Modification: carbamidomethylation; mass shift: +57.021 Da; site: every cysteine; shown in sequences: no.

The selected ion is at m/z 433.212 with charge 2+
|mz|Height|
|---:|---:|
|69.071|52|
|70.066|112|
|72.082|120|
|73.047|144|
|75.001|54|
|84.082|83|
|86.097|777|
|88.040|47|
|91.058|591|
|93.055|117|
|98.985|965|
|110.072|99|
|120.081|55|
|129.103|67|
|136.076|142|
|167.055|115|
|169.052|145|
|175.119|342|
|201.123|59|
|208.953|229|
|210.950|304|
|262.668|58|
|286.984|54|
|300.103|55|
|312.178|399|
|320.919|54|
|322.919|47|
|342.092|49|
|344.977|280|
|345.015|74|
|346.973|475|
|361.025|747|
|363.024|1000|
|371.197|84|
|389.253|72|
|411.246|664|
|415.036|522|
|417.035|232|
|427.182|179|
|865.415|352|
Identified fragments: 175.119 y1+ +R, 312.178 y2+ +H, 411.246 y3+ +V, 262.668 y4++ +I, 342.092 b3+ +[-17.0265]-QDD, 865.415 precursor+, 72.082 V immonium, 86.097 L/I immonium, 88.040 D immonium, 110.072 H immonium
Peptide call: [-17.0265]-QDDIVHR 0.98
Modifications: cyclisation to pyroglutamate on the N-terminus; Intensity explained: 29%; Cleavages seen: 4 of 6; Neutral mass: 864.409 Da

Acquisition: Source species: Pseudomonas aeruginosa BWHPSA046. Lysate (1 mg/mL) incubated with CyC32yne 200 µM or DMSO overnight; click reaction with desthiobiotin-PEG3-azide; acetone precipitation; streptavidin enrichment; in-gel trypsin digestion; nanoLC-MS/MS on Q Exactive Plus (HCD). Recorded for this sample: strain: PAO1; material: total cell lysate; extract: streptavidin enrichment of desthiobiotin-clicked proteins. Enzyme used for proteolysis: trypsin. The mass spectrometer used for acquisition was Q Exactive Plus. Peaks come from MaxQuant's processed lists, in which most multiply charged fragments are given as 1+.